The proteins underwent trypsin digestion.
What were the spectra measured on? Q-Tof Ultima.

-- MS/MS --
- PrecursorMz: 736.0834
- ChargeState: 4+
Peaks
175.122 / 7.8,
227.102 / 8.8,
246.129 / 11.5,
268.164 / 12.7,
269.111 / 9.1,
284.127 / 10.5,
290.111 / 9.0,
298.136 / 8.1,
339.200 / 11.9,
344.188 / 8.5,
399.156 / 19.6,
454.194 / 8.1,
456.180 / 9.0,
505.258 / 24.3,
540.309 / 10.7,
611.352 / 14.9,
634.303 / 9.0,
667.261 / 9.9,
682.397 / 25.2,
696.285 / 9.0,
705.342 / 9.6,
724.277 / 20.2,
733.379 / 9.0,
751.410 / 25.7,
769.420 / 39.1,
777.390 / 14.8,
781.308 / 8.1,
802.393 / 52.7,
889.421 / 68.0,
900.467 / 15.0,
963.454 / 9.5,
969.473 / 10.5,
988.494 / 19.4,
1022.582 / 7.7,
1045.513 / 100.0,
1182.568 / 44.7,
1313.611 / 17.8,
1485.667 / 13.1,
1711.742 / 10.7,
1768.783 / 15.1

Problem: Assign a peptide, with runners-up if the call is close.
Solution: TGGKPVAASMC(+57.02)IGPEGDMHGVSPAEC(+57.02)AVR
Assignment confidence: firm, 99%
Runners-up: -

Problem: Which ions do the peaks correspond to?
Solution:
* 175.12 = y1+
* 227.10 = int PE
* 268.16 = int PVA
* 269.11 = int MH
* 284.13 = int GPE
* 298.14 = int PAE
* 339.20 = int PVAA
* 344.19 = b4+
* 399.16 = int PEGD
* 505.26 = y4+
* 540.31 = b6+
* 611.35 = b7+
* 634.30 = y5+
* 667.26 = int PEGDMH
* 682.40 = b8+
* 705.34 = y6+
* 751.41 = b9-H2O+
* 769.42 = b9+
* 802.39 = y7+
* 889.42 = y8+
* 900.47 = b10+
* 988.49 = y9+
* 1045.51 = y10+
* 1182.57 = y11+
* 1313.61 = y12+
* 1485.67 = y14+
* 1711.74 = y16+
* 1768.78 = y17+

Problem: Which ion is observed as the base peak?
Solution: Assignment for m/z 1045.513: y10+, i.e. the last 10 residues (GVSPAECAVR), charge 1+.

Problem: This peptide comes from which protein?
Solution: Betaine--homocysteine S-methyltransferase 1-like (LOC115582233, A0A671UD23), residues 186 to 214 (not unique: other genes encoding it, 1).

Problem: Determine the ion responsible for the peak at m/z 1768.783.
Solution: m/z 1768.783 represents y17+, namely the last 17 residues (GPEGDMHGVSPAECAVR), charge 1+.